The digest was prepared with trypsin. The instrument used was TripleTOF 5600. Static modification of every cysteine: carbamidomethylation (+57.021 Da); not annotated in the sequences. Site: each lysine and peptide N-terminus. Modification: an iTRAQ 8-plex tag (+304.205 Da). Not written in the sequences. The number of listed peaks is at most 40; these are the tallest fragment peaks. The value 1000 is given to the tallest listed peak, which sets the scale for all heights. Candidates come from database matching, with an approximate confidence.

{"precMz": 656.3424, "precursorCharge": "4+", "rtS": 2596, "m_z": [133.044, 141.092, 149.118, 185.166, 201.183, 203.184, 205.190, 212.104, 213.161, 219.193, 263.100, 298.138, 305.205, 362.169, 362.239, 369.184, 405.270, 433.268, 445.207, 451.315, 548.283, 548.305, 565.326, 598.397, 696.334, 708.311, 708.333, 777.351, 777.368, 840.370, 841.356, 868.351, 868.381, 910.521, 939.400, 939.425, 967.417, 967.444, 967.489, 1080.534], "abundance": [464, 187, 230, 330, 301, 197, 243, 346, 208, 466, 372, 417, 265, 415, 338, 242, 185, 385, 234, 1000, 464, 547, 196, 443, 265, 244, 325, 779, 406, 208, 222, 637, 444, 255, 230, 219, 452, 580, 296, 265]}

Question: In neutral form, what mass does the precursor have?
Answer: That works out to 2621.340 Da: (m/z − 1.00728) × 4.

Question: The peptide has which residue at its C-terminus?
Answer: That is lysine (K).

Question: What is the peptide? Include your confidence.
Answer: GADCCVLVFDVTAPNTFK
P(correct): 99%

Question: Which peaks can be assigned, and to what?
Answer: 451.315 [y1] | 868.351 [b5] | 548.305 [b3] | 133.044 [C(cam) immonium] | 967.417 [b6] | 598.397 [y2] | 362.169 [internal VFD] | 433.268 [b2] | 362.239 [b1] | 708.333 [b4] | 910.521 [y5] | 939.425 [a6] | 405.270 [a2]

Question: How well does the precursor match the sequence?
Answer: The error is -1.5 ppm relative to the theoretical m/z of 656.3434.

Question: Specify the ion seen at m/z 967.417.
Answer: The ion observed at m/z 967.417 is b6. It represents the first 6 residues (GADCCV), charge 1+.

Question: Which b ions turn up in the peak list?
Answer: b1, b2, b3, b4, b5 and b6.